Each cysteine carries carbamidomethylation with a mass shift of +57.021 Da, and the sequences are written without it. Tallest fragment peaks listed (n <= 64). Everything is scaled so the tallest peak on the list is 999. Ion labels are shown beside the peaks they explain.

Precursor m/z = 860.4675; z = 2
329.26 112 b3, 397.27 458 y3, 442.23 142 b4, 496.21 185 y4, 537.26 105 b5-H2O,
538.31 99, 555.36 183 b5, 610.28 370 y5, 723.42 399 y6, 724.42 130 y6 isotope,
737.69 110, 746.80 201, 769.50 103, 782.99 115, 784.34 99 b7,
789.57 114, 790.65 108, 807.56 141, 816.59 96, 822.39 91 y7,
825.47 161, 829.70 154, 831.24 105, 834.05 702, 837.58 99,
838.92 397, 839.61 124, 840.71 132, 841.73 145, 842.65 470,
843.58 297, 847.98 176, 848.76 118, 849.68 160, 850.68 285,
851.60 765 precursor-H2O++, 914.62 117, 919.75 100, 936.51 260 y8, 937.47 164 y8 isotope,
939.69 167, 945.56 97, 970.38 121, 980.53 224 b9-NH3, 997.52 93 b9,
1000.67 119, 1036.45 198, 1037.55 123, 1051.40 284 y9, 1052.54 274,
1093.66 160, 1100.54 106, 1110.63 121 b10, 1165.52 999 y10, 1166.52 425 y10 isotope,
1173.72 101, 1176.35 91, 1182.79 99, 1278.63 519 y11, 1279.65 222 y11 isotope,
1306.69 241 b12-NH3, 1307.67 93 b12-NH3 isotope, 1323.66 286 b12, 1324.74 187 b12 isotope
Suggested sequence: INTLINDNVLNVSYK
Estimated probability: 99%
Molecular formula: C76H126N20O25; Calculated monoisotopic mass: 1718.9203 Da; Error: +0.1 ppm; Bonds covered: 10 of 14; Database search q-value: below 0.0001; Neutral mass: 1718.920 Da; Order taken from the database: I1-T3, S13-K15

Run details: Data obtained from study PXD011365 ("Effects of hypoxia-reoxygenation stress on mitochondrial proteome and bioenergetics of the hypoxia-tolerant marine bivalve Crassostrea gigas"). Organism(s): Magallana gigas. Experimental condition: material: gill mitochondria; extract: phosphoprotein-enriched mitochondrial proteins. Digest: trypsin. Fragments were measured at unit resolution, so match them within 0.5 m/z.